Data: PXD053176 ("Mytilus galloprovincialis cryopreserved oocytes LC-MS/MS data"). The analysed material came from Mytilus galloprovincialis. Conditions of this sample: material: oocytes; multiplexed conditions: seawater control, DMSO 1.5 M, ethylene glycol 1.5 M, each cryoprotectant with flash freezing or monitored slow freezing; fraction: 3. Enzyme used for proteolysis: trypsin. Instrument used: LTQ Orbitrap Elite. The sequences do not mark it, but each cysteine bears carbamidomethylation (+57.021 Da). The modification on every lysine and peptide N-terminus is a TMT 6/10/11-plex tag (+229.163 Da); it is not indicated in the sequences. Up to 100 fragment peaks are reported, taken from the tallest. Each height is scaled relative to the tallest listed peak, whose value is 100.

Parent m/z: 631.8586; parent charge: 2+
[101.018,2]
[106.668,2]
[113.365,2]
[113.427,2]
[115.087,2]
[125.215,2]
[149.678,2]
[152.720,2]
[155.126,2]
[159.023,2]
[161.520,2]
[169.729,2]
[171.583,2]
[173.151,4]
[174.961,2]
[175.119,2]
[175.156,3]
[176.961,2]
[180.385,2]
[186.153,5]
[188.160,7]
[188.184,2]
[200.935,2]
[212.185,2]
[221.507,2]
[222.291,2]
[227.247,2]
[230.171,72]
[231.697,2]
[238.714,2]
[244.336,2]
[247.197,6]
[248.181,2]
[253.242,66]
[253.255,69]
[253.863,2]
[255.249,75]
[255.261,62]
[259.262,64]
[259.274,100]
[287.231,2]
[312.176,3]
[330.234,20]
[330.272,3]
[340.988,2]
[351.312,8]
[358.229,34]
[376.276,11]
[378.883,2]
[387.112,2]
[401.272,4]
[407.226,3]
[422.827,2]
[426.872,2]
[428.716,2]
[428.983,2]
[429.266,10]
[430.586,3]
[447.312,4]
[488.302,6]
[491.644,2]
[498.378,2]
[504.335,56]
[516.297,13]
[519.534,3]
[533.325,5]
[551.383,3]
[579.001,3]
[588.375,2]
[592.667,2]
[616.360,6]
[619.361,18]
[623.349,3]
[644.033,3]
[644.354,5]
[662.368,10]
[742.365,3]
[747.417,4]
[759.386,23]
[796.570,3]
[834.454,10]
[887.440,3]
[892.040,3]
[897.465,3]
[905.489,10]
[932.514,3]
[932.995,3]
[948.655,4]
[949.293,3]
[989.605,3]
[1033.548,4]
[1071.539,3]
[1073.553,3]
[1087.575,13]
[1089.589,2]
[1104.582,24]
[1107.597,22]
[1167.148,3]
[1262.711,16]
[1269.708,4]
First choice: QASQN[Deamidated]GAK
Probability: 99%
PTMs: deamidation on N5
Precursor error: -0.4 ppm
Intensity explained: 33%
Backbone bonds with an ion: 7 of 7
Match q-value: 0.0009
Marked peaks:
- 230.171: intact tag
- 330.234: a1
- 358.229: b1
- 376.276: y1
- 401.272: a2
- 429.266: b2
- 447.312: y2
- 488.302: a3
- 504.335: y3
- 516.297: b3
- 616.360: a4
- 619.361: y4
- 623.349: parent-NH3++
- 644.354: b4
- 742.365: b5-NH3
- 747.417: y5
- 759.386: b5
- 834.454: y6
- 887.440: b7
- 905.489: y7
- 1262.711: parent